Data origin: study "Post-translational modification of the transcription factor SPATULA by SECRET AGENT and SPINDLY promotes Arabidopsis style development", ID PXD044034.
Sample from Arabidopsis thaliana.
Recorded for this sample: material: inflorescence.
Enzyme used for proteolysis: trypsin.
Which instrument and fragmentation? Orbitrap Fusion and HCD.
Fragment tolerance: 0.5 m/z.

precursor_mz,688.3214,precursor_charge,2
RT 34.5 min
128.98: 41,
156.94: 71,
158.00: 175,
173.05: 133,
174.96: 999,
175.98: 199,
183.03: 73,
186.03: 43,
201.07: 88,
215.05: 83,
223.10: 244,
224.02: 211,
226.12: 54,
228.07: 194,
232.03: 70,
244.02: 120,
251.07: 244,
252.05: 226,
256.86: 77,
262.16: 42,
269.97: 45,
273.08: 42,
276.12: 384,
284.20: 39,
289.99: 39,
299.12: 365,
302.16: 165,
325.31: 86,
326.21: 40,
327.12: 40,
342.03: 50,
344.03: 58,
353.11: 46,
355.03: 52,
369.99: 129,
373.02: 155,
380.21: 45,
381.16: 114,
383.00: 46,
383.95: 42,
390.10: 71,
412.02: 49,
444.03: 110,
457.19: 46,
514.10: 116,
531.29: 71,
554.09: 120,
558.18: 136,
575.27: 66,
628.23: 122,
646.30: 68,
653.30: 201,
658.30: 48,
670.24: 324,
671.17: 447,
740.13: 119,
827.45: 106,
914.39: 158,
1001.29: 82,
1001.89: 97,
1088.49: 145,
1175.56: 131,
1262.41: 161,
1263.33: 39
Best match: ISSSSSSSVYDTR - firm
Modified residues: none
Molecular formula: C55H90N16O25
Mass error: +1.4 ppm
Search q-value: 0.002
Neutral mass: 1374.628 Da
Peptide ends: one end was not made by the enzyme
Residues whose order the peaks leave open: Y10-D11
Labelled peaks:
y1-H2O: 156.94
y1-NH3: 158.00
a2: 173.05
y1: 174.96
b2-H2O: 183.03
b2: 201.07
b3-H2O: 269.97
y2: 276.12
y3-H2O: 373.02
b5-H2O: 444.03
b6-H2O: 531.29
y4: 554.09
y5: 653.30
y6: 740.13
y7: 827.45
y8: 914.39
y9: 1001.29
y10: 1088.49
y11: 1175.56
y12: 1262.41
y12 M+1: 1263.33